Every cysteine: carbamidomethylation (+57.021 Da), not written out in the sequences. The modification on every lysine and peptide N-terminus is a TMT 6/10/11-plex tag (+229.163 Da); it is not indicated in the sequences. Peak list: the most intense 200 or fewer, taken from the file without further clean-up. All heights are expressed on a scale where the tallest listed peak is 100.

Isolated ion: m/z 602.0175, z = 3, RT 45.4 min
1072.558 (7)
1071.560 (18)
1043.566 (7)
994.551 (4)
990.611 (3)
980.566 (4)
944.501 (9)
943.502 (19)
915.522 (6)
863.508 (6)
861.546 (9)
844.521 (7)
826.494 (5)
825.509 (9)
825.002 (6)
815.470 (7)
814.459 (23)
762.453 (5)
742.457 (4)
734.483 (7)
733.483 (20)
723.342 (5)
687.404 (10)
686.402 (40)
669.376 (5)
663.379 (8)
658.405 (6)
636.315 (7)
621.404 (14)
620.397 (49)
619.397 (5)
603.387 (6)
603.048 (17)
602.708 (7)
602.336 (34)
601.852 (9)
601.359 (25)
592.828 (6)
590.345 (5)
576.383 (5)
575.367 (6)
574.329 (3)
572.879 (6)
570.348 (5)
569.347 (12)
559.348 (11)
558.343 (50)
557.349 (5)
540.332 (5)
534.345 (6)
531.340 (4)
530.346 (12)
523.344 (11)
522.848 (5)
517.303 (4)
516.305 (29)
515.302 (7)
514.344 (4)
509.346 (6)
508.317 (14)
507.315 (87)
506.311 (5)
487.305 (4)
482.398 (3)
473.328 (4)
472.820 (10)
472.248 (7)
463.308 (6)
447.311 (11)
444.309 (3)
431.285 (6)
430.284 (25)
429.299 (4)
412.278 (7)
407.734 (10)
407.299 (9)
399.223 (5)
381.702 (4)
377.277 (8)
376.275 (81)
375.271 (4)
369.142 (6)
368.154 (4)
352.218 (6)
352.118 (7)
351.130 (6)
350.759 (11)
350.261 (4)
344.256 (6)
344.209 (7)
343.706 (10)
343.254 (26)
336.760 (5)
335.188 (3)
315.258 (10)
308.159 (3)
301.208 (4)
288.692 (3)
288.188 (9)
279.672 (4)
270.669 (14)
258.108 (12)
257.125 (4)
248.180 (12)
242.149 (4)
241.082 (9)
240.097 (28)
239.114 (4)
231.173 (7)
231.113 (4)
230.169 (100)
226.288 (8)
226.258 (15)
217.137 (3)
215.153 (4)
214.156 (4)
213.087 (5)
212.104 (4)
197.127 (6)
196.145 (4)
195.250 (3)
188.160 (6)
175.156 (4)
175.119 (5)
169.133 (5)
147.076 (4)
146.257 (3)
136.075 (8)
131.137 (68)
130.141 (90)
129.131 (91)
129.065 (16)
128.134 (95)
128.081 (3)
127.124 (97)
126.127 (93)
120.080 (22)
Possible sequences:
  ISQQQEQLLMK [very strong, 99%]
Modified residues: only the fixed ones | Elemental formula: C73[13C]8H140N18[15N]2O23S | Error: -1.3 ppm | Share of listed intensity explained: 66% | Cleavages seen: 10 of 10 | Source protein: Calmodulin-regulated spectrin-associated protein 1 (CAMSAP1, Q5T5Y3) | Position in protein: 1041-1051 | Protein's organism: Homo sapiens | Residues whose order the peaks leave open: none
Annotated peaks: 126.13 is tag reporter | 127.12 is tag reporter | 128.13 is tag reporter | 129.13 is tag reporter | 130.14 is tag reporter | 131.14 is tag reporter | 214.16 is int. QL-28 | 230.17 is intact tag | 231.17 is intact tag isotope | 240.10 is int. QE-18 | 242.15 is int. QL | 257.13 is int. QQ | 258.11 is int. QE | 315.26 is a1 | 343.25 is b1 | 344.26 is b1 isotope | 376.28 is y1 | 377.28 is y1 isotope | 412.28 is b2-18 | 430.28 is b2 | 431.29 is b2 isotope | 507.32 is y2 | 508.32 is y2 isotope | 530.35 is a3 | 540.33 is b3-18 | 558.34 is b3 | 559.35 is b3 isotope | 620.40 is y3 | 621.40 is y3 isotope | 658.41 is a4 | 669.38 is b4-17 | 686.40 is b4 | 687.40 is b4 isotope | 733.48 is y4 | 734.48 is y4 isotope | 814.46 is b5 | 815.47 is b5 isotope | 844.52 is y5-17 | 861.55 is y5 | 943.50 is b6 | 944.50 is b6 isotope | 1043.57 is a7 | 1071.56 is b7 | 1072.56 is b7 isotope

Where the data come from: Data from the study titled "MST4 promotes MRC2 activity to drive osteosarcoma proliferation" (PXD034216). The sample under study is from Homo sapiens. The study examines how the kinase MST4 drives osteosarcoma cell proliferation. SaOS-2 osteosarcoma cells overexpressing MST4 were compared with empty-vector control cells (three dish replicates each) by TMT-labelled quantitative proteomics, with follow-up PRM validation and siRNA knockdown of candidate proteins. Experimental condition: strain: SaOS-2; material: osteosarcoma cells; tmt mix: MST4 overexpression and empty vector control, three replicates each. The protein sample was treated with trypsin for digestion. Spectra were acquired by HCD fragmentation; the instrument was Orbitrap Fusion.